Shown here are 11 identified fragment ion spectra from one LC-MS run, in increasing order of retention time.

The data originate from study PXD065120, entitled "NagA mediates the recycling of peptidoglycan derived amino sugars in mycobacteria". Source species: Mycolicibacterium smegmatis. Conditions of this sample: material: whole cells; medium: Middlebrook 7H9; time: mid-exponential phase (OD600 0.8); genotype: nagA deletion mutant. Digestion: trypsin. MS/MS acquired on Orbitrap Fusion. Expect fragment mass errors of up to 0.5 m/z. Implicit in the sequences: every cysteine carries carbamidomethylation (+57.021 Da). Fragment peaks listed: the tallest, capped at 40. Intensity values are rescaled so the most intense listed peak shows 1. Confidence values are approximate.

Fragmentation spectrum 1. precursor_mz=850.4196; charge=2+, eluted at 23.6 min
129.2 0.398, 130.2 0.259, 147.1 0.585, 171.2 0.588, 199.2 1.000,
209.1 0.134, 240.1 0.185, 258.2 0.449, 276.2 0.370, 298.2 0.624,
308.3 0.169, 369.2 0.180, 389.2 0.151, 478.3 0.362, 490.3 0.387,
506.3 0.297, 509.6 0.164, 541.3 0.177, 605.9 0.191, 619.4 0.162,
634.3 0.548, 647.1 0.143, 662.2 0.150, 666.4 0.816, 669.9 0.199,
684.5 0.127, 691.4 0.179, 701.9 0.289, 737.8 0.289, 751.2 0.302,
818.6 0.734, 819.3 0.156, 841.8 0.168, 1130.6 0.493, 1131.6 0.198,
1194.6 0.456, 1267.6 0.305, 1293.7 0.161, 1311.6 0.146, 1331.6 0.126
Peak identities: 147.1 y1 +K; 276.2 y2 +E; 389.2 y3 +L; 490.3 y4 +T; 619.4 y5 +E; 1194.6 y10; 1331.6 y11 +H; 666.4 y11^2+; 701.9 y12^2+ +A; 751.2 y13^2+ +V; 199.2 b2 +VV; 298.2 b3 +V; 369.2 b4 +A; 506.3 b5 +H; 691.4 b7 +GQ; 541.3 b10^2+ +M[Oxidation]NE; 605.9 b11^2+ +E; 1311.6 b12 +T; 129.2 y1-H2O; 258.2 y2-H2O; 1293.7 b12-H2O; 171.2 a2; 478.3 a5; 841.8 precursor-H2O^2+
Likeliest peptide: VVVAHGQM[Oxidation]NEETLEK
ID confidence: 99%

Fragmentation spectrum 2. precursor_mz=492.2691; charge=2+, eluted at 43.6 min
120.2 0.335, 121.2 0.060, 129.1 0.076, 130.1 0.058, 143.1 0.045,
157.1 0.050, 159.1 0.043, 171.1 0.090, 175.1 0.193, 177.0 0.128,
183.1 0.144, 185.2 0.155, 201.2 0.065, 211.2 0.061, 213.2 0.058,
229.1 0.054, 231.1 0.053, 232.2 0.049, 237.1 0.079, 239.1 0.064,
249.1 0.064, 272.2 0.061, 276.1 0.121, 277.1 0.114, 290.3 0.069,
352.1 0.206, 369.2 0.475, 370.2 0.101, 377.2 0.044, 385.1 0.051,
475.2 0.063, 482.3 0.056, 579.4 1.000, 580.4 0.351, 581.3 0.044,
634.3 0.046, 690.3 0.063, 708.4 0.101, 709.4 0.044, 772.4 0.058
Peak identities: 175.1 y1 +R; 272.2 y2 +P; 369.2 y3 +P; 482.3 y4 +L; 579.4 y5 +P; 290.3 y5^2+; 708.4 y6 +E; 129.1 b2 +AG; 276.1 b3 +F; 157.1 y1-H2O; 352.1 y3-NH3; 690.3 y6-H2O; 377.2 a4; 120.2 immonium F; 370.2 y3 13C; 580.4 y5 13C; 709.4 y6 13C
Likeliest peptide: AGFEPLPPR
ID confidence: 99%

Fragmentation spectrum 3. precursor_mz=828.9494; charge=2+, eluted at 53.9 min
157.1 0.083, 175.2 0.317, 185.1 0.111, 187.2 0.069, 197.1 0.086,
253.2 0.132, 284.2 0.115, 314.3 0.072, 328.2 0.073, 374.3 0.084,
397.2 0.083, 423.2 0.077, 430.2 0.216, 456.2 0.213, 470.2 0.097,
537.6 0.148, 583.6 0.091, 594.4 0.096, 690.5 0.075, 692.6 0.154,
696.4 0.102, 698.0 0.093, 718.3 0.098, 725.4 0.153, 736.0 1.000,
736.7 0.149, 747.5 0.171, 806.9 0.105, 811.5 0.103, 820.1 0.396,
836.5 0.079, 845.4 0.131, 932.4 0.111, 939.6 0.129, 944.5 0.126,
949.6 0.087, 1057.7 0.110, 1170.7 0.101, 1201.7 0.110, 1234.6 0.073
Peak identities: 175.2 y1 +R; 430.2 y3 +RV; 747.5 y6 +TTD; 594.4 y10^2+; 736.0 y13^2+ +SPV; 187.2 b2 +AD; 470.2 b5 +SPV; 696.4 b7 +LL; 157.1 y1-H2O; 845.4 y7-NH3; 944.5 y8-NH3; 1057.7 y9-NH3; 1170.7 y10-NH3; 692.6 y12^2+ or b13^2+; 820.1 precursor-H2O^2+
Likeliest peptide: ADSPVLLVDTTDRVR
ID confidence: 99%

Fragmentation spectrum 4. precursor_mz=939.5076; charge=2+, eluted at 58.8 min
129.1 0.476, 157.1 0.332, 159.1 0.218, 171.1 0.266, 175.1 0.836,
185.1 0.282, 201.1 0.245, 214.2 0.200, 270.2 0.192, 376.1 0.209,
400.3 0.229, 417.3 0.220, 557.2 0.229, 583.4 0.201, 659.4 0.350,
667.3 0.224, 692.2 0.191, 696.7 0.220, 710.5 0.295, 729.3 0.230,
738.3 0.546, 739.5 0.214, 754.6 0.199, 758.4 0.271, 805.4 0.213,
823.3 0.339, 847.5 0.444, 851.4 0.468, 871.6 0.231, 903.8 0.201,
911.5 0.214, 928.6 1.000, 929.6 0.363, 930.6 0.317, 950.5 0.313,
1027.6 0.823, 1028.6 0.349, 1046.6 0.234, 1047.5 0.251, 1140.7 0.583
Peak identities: 175.1 y1 +R; 417.3 y3 +NK; 659.4 y5 +LE; 758.4 y6 +V; 871.6 y7 +L; 928.6 y8 +G; 1027.6 y9 +V; 1140.7 y10 +L; 754.6 y13^2+ +DDH; 847.5 y15^2+ +GE; 185.1 b2 +AI; 738.3 b7; 851.4 b8 +L; 950.5 b9 +V; 400.3 y3-NH3; 911.5 y8-NH3; 157.1 a2; 214.2 a3; 739.5 b7 13C; 929.6 y8 13C; 1028.6 y9 13C
Likeliest peptide: AIGEDDHLVGLVLENKR
ID confidence: 99%

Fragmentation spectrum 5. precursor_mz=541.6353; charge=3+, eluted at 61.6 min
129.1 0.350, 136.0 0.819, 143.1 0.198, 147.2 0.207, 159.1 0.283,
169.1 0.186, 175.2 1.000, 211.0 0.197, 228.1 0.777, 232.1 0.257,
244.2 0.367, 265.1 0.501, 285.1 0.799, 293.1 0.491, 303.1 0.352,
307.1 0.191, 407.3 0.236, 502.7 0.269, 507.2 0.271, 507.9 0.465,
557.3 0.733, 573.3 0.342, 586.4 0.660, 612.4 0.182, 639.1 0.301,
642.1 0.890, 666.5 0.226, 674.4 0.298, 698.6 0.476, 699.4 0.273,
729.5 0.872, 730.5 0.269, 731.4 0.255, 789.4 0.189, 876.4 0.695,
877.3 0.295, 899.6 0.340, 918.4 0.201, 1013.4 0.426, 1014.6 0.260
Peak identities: 175.2 y1 +R; 573.3 y5; 729.5 y7 +GV; 244.2 y7^3+; 876.4 y8 +F; 293.1 y8^3+; 1013.4 y9 +H; 507.2 y9^2+; 557.3 y10^2+ +V; 642.1 y12^2+ +GI; 698.6 y13^2+ +I; 228.1 b2 +VQ; 211.0 b2-NH3; 730.5 y7 13C; 877.3 y8 13C; 1014.6 y9 13C
Likeliest peptide: VQIGIVHFGVGGFHR
ID confidence: 99%

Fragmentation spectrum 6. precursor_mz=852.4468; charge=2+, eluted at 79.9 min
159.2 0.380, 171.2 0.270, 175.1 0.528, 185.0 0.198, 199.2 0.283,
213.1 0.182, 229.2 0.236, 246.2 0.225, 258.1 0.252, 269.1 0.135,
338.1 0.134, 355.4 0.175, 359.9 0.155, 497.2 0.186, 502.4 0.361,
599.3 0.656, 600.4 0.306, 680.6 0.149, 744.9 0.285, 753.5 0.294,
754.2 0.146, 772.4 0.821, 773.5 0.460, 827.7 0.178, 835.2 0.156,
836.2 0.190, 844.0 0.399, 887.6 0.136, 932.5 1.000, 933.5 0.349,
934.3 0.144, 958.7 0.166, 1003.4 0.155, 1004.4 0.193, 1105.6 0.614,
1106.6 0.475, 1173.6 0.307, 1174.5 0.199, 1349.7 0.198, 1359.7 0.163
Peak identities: 175.1 y1 +R; 246.2 y2 +A; 772.4 y7; 887.6 y8 +D; 1105.6 y10 +FA; 1349.7 y12 +ED; 753.5 y13^2+ +R; 199.2 b2 +VV; 355.4 b3 +R; 599.3 b5 +ED; 932.5 b8 +FAD; 1003.4 b9 +A; 502.4 b9^2+; 1173.6 b11 +VA; 1359.7 b12 +W; 680.6 b12^2+; 229.2 y2-NH3; 338.1 b3-NH3; 171.2 a2; 159.2 immonium W; 600.4 b5 13C; 773.5 y7 13C; 933.5 b8 13C; 1106.6 y10 13C; 1174.5 b11 13C
Likeliest peptide: VVREDFADAVAWVAR
ID confidence: 99%

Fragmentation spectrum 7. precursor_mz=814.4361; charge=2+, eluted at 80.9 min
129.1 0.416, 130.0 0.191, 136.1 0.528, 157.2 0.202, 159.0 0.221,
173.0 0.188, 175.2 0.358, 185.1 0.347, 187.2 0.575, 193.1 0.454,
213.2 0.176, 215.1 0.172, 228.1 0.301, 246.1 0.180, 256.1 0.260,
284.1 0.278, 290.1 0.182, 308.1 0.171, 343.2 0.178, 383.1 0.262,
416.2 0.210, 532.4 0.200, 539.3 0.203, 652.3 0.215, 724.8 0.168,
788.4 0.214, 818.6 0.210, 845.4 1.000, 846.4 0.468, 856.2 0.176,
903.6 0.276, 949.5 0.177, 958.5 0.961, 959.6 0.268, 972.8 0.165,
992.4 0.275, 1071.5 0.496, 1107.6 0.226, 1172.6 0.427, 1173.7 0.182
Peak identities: 175.2 y1 +R; 416.2 y3 +QI; 788.4 y6 +EEN; 845.4 y7 +G; 958.5 y8 +L; 1071.5 y9 +I; 1172.6 y10 +T; 157.2 b2 +GV; 228.1 b3 +A; 343.2 b4 +D; 539.3 b6-H2O; 652.3 b7-H2O; 129.1 a2; 846.4 y7 13C; 959.6 y8 13C; 1173.7 y10 13C
Likeliest peptide: GVADLTILGEENQIR
ID confidence: 99%

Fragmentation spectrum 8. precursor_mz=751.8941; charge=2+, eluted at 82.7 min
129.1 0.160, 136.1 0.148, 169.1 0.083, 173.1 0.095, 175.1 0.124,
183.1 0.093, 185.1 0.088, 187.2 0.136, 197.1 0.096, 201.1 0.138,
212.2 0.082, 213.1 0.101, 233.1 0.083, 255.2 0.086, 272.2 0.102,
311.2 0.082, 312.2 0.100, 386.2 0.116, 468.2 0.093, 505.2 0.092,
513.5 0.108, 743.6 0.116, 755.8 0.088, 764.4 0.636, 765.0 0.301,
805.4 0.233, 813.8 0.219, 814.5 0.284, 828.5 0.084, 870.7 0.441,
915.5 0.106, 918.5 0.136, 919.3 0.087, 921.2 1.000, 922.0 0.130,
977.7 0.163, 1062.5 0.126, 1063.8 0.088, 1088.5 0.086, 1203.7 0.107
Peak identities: 175.1 y1 +R; 505.2 y5; 805.4 y8 +NSV; 918.5 y9 +L; 1088.5 y11 +GL; 1203.7 y12 +D; 201.1 b2 +VT; 183.1 b2-H2O; 173.1 a2; 272.2 a3; 919.3 y9 13C
Likeliest peptide: VTVDGLLNSVASDGR
ID confidence: 90%

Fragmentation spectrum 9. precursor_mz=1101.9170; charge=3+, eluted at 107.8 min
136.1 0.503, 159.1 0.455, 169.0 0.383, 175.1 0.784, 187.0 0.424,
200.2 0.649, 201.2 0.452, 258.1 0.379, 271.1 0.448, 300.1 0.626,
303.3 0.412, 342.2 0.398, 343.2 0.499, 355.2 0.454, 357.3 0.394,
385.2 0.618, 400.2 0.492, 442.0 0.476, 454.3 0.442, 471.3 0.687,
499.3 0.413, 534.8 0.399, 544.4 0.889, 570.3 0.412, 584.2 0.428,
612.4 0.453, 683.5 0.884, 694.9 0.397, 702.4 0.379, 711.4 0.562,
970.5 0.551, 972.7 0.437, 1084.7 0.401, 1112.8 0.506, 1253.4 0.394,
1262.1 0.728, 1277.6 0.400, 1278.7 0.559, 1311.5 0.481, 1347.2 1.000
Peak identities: 175.1 y1 +R; 303.3 y3 +AG; 544.4 y5 +LQ; 1277.6 y12; 1262.1 y25^2+; 1311.5 y26^2+ +V; 1347.2 y27^2+ +A; 200.2 b3 +AAG; 271.1 b4 +A; 400.2 b5 +E; 499.3 b6 +V; 612.4 b7 +L; 683.5 b8 +A
Likeliest peptide: AAGAEVLAVSLVTNLAAGMTGEPLSHAEVLQAGR
ID confidence: 90%

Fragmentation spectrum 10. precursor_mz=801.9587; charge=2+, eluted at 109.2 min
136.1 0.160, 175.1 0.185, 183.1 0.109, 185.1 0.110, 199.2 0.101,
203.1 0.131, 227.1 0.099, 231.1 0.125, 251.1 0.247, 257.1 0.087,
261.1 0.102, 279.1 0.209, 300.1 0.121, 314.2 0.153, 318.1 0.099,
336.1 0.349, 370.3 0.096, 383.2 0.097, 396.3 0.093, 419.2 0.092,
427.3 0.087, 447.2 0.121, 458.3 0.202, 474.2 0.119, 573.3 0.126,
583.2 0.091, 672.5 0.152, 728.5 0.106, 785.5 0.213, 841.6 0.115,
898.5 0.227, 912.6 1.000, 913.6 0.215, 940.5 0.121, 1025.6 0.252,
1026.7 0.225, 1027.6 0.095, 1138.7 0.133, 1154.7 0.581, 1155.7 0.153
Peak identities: 175.1 y1 +R; 474.2 y4 +SLV; 912.6 y8; 1025.6 y9 +L; 1138.7 y10 +L; 231.1 b2 +TE; 318.1 b3 +S; 257.1 y2-NH3; 370.3 y3-NH3; 300.1 b3-H2O; 447.2 b4-H2O; 203.1 a2; 913.6 y8 13C
Likeliest peptide: TESFLLPILDSLVR
ID confidence: 99%

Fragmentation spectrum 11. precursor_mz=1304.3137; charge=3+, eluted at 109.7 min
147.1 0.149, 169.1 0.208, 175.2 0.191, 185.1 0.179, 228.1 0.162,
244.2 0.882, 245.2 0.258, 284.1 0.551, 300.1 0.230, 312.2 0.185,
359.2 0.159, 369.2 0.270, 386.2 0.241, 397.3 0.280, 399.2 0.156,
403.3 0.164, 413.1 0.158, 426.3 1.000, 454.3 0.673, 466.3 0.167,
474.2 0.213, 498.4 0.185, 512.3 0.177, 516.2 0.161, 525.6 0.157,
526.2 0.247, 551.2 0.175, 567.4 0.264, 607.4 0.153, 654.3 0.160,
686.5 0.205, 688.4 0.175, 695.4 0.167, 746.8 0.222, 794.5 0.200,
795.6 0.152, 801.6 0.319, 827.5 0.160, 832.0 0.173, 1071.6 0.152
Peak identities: 147.1 y1 +K; 244.2 y2 +P; 454.3 y4 +PL; 567.4 y5 +L; 284.1 y5^2+; 695.4 y6 +Q; 794.5 y7 +V; 1071.6 y19^2+; 397.3 b4; 512.3 b5 +D; 827.5 b8 +ITT; 607.4 b6-H2O; 369.2 a4
Likeliest peptide: DLPADITTEQLNETIDELNANPDCTGYIVQLPLPK
ID confidence: 90%